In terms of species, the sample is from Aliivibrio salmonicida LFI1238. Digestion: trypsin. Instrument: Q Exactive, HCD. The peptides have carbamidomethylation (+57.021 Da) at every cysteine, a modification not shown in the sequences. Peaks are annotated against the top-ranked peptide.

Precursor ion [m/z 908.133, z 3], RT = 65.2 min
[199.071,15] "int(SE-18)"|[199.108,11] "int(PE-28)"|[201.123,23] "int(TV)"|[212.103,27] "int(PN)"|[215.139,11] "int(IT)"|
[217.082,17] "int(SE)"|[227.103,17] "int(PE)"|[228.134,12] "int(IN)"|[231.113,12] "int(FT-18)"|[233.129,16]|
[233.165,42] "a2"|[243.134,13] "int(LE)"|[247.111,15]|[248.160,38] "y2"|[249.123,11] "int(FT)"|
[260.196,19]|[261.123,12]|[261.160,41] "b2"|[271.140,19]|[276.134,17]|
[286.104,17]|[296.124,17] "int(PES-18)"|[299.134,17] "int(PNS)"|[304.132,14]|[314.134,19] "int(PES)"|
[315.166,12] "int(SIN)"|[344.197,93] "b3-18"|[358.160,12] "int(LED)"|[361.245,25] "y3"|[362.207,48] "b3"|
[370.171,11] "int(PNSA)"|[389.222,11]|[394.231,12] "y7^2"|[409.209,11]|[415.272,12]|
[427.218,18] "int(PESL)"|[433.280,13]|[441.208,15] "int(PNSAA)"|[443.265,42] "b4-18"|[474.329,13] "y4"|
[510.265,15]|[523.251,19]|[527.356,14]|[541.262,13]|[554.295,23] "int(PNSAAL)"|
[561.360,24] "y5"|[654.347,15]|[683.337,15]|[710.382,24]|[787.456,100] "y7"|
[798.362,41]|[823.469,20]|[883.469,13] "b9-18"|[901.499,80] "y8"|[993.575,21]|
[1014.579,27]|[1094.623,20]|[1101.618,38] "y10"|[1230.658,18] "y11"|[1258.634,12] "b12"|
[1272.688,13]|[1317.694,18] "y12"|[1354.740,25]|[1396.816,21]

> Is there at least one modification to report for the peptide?
No, there is none to report.

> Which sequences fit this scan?
LFTVPNSAALEDFSESINPESLITK [very strong]

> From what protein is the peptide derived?
Glutamine--tRNA ligase (glnS, B6EHL7), residues 477 to 501.

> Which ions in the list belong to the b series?
b2, b3 and b12.

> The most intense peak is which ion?
The ion y7 gives the peak at m/z 787.456; it corresponds to the last 7 residues (PESLITK), charge 1+.